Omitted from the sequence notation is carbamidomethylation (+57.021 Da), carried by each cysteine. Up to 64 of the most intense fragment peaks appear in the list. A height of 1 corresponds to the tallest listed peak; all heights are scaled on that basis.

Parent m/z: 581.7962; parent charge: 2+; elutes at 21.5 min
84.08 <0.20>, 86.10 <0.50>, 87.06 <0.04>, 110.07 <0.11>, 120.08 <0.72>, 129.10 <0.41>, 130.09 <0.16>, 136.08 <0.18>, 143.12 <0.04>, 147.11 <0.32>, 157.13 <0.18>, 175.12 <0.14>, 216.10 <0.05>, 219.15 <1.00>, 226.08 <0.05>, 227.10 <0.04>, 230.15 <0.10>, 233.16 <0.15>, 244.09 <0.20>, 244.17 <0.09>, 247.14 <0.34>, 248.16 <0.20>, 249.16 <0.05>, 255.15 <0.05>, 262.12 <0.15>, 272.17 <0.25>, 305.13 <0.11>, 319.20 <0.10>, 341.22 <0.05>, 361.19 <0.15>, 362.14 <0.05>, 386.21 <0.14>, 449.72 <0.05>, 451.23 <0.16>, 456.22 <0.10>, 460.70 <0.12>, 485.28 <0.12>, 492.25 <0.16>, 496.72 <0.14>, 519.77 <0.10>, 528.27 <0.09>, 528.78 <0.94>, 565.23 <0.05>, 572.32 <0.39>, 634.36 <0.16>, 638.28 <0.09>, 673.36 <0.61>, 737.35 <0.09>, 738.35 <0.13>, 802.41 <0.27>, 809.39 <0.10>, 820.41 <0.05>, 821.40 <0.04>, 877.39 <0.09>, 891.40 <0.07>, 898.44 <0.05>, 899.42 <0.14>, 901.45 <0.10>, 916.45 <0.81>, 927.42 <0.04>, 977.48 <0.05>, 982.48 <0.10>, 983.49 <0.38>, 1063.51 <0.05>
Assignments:
87.06,imm. N
120.08,imm. F
175.12,y1
216.10,NE-CO internal
219.15,a2
226.08,NE-H2O internal
244.09,NE internal
247.14,b2
255.15,y2-NH3
262.12,FN internal
272.17,y2
361.19,b3
386.21,y3
449.72,y8-H2O²⁺
485.28,y4
572.32,y5
673.36,y6
802.41,y7
898.44,y8-H2O
899.42,y8-NH3
916.45,y8
1063.51,y9
Best candidate: VFNETSVNPR 99%
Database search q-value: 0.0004
Protein match: Coatomer subunit gamma (PSYICH_LOCUS15667, A0A9P0DBH8)
Precursor neutral mass: 1161.578 Da

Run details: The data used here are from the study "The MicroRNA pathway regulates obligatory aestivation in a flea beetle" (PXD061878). Sampled organism(s): Psylliodes chrysocephalus. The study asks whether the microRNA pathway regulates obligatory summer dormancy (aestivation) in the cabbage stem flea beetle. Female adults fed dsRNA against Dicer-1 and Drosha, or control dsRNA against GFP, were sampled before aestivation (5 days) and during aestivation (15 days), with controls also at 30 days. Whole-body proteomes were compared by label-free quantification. Sample conditions: material: whole body, adult females (pool of 4). The peptides come from proteins digested with trypsin. The measurements used Q Exactive as the mass spectrometer and HCD for fragmentation.